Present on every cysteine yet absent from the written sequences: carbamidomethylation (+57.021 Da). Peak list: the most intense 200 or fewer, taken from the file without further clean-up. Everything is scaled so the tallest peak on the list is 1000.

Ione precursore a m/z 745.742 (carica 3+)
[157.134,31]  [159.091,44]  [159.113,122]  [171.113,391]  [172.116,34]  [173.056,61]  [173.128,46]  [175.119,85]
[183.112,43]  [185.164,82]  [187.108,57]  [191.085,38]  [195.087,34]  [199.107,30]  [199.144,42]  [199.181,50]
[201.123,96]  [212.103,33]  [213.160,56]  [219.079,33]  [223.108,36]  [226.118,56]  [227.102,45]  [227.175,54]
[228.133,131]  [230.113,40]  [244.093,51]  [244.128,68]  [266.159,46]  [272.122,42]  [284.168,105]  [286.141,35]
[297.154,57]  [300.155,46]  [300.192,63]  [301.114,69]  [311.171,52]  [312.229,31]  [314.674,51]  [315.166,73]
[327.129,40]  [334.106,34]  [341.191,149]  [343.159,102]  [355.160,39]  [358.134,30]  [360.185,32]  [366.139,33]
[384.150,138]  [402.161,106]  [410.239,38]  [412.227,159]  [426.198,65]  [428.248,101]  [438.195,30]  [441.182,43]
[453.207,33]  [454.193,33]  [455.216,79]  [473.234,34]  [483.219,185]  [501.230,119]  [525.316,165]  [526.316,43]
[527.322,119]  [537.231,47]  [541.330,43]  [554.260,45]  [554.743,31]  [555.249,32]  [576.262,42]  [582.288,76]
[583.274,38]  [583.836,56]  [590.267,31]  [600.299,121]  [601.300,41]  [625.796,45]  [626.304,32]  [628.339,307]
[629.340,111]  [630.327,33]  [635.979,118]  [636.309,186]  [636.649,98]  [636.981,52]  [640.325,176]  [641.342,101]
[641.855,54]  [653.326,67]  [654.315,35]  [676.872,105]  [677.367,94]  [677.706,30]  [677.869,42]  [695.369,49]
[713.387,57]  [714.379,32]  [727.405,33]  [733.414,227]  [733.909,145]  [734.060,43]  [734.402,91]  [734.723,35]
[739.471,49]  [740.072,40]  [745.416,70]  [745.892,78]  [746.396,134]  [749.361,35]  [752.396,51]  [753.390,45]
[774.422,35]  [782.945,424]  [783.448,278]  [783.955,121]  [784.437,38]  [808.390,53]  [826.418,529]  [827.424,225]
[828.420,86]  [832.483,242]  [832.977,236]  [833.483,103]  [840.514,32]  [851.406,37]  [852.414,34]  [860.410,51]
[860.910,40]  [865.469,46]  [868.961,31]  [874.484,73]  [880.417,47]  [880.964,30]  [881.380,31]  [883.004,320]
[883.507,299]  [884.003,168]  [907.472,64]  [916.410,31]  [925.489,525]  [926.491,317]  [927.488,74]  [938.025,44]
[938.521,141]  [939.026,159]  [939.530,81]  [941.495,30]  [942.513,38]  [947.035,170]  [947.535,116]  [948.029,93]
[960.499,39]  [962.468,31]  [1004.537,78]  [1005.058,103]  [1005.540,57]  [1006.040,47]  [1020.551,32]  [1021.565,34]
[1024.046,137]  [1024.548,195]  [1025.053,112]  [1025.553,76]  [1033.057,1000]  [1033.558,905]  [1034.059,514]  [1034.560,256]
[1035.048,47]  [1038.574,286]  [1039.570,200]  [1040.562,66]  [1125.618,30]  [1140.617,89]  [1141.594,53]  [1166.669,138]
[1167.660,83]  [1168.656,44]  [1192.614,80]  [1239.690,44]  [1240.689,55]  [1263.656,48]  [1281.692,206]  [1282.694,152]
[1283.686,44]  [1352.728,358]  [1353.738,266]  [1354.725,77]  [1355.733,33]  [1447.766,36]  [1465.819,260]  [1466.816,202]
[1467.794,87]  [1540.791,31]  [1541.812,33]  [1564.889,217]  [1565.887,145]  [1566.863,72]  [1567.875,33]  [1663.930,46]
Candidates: {"GIGDQTVVIADKIVWDIAGHK": 0.99}
Mods: none
Elemental formula: C101H163N27O30
Monoisotopic mass: 2234.2059 Da
Intensity explained: 69%
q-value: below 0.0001
Protein: Glycerol dehydrogenase (gldA, A0ABM5LTC0)
Protein positions: 62-82
Neutral mass: 2234.204 Da
Annotated peaks:
284.168,y2
341.191,y3
412.227,y4
525.316,y5
826.418,y7
925.489,y8
1038.574,y9
1166.669,y10
583.836,y10^2
1281.692,y11
641.342,y11^2
1352.728,y12
676.872,y12^2
1465.819,y13
733.414,y13^2
1564.889,y14
782.945,y14^2
1663.930,y15
832.483,y15^2
883.004,y16^2
947.035,y17^2
1004.537,y18^2
1033.057,y19^2
171.113,b2
228.133,b3
343.159,b4
266.159,y2-H2O
907.472,y8-H2O
1020.551,y9-H2O
1021.565,y9-NH3
774.422,y14-NH3^2
874.484,y16-NH3^2
938.025,y17-H2O^2
938.521,y17-NH3^2
1024.046,y19-H2O^2
1024.548,y19-NH3^2
453.207,b5-H2O
454.193,b5-NH3
554.260,b6-H2O
555.249,b6-NH3
653.326,b7-H2O
654.315,b7-NH3
752.396,b8-H2O
865.469,b9-H2O
315.166,a4
740.072,precursor-NH3^3
173.056,int GD
173.128,int TV-CO
183.112,int TV-H2O
185.164,int VI-CO
195.087,int GH
199.144,int VV
201.123,int TV
212.103,int QT-H2O
213.160,int VI
230.113,int QT
244.093,int DQ
244.128,int DK
286.141,int IGD
300.155,int IAD
300.192,int TVV
301.114,int GDQ
312.229,int VVI
402.161,int GDQT
428.248,int QTVV
159.091,immonium W
172.116,b2+i
526.316,y5+i
733.909,y13^2+i
783.448,y14^2+i
783.955,y14^2+2i
827.424,y7+i
828.420,y7+2i
832.977,y15^2+i
833.483,y15^2+2i
883.507,y16^2+i
884.003,y16^2+2i
926.491,y8+i
927.488,y8+2i
939.026,y17-NH3^2+i
939.530,y17-NH3^2+2i
947.535,y17^2+i
948.029,y17^2+2i
1025.053,y19-NH3^2+i
1025.553,y19-NH3^2+2i
1033.558,y19^2+i
1034.059,y19^2+2i
1034.560,y19^2+3i
1039.570,y9+i
1282.694,y11+i
1353.738,y12+i
1466.816,y13+i
1565.887,y14+i

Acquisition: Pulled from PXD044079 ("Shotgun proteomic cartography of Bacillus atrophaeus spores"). The origin of the sample is Bacillus atrophaeus ATCC 9372. Experimental condition: strain: ATCC 9372; material: spores; extract: SDS-PAGE single band, trypsin digest. Digestion protease: trypsin. For these measurements the instrument was Q Exactive HF.